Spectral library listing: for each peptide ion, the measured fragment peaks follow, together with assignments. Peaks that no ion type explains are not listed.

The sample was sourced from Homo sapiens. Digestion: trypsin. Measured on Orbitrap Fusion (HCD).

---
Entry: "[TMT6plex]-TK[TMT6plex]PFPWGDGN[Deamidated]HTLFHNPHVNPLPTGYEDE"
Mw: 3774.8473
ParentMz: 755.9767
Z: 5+
m_z: [1155.0974, 1029.5479, 956.0121, 932.5970, 919.4669, 899.4684, 848.4399, 780.4148, 770.4002, 732.3863, 694.3906, 688.4762, 663.2576, 608.3673, 599.9810, 566.2993, 466.8011, 448.2287, 344.7409, 263.0869, 256.1280, 245.0763, 238.1180, 235.1183, 230.1697, 221.0913, 207.1236, 199.1070, 193.0964, 181.0965, 171.1123, 148.0600, 136.0753]
RelativeIntensity: [14, 8, 7, 8, 18, 7, 14, 42, 25, 11, 27, 7, 8, 7, 10, 15, 24, 11, 11, 45, 13, 22, 20, 9, 11, 8, 20, 10, 19, 11, 8, 49, 100]
label: ["b16²⁺", "b14²⁺", "b13²⁺", "b4", "b20³⁺", "b12²⁺", "b18³⁺", "b10²⁺", "b16³⁺", "b15³⁺", "b8²⁺", "b2", "int PTGYED", "b6²⁺", "b12³⁺", "b11³⁺", "b4²⁺", "int NPHV", "b2²⁺", "y2", "int PTG", "y2-H2O", "int PTG-H2O", "int PH", "intact tag", "int GY", "int PH-CO", "int PT", "int GY-CO", "int PT-H2O", "int PT-CO", "y1", "Y immonium"]
Est. probability: 90%

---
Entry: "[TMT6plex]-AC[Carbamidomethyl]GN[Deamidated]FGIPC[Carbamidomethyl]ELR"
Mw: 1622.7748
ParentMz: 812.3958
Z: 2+
m_z: [1323.5751, 991.5032, 950.4572, 922.4622, 844.4324, 837.3746, 674.3264, 657.2998, 633.2848, 500.2164, 461.2372, 433.2439, 387.1339, 301.2074, 288.2022, 273.2114, 230.1698, 175.1185, 158.0922, 120.0807]
RelativeIntensity: [6, 100, 29, 21, 11, 35, 23, 18, 59, 9, 11, 8, 19, 21, 31, 20, 95, 90, 15, 13]
label: ["y11", "y8", "b7", "a7", "y7", "b6", "y5", "y5-NH3", "b4", "int IPC[Carbamidomethyl]E", "b2", "a2", "int PC[Carbamidomethyl]E", "b1", "y2", "a1", "intact tag", "y1", "y1-NH3", "F immonium"]
Est. probability: 99%

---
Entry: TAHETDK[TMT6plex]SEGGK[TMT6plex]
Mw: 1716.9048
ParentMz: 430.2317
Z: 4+
m_z: [703.3823, 661.3708, 655.2643, 619.3594, 601.3498, 589.8415, 574.3386, 550.2785, 541.2758, 540.2354, 522.2261, 506.7654, 497.7598, 490.3172, 483.1815, 439.1914, 433.2951, 376.2740, 338.1417, 310.1504, 292.1404, 267.1092, 249.0969, 245.6617, 239.1143, 230.1695, 217.1511, 217.0817, 209.1020, 199.0713, 189.0856, 188.6419, 181.1089, 173.0915, 145.0968]
RelativeIntensity: [11, 7, 5, 10, 19, 3, 9, 6, 8, 3, 4, 22, 6, 84, 9, 10, 40, 59, 5, 26, 8, 15, 6, 4, 7, 100, 28, 10, 13, 6, 8, 12, 5, 3, 11]
label: ["int ETDK[TMT6plex]", "int TDK[TMT6plex]S", "b6", "y4", "y4-H2O", "y7²⁺", "int TDK[TMT6plex]", "b8²⁺", "b8-H2O²⁺", "b5", "b5-H2O", "b7²⁺", "b7-H2O²⁺", "y3", "int HETD", "b4", "y2", "y1", "int AHE", "b3", "b3-H2O", "int HE", "int HE-H2O", "y3²⁺", "int HE-CO", "intact tag", "y2²⁺", "int TD", "int AH", "int TD-H2O", "int TD-CO", "y1²⁺", "int AH-CO", "b2", "a2"]
Est. probability: 99%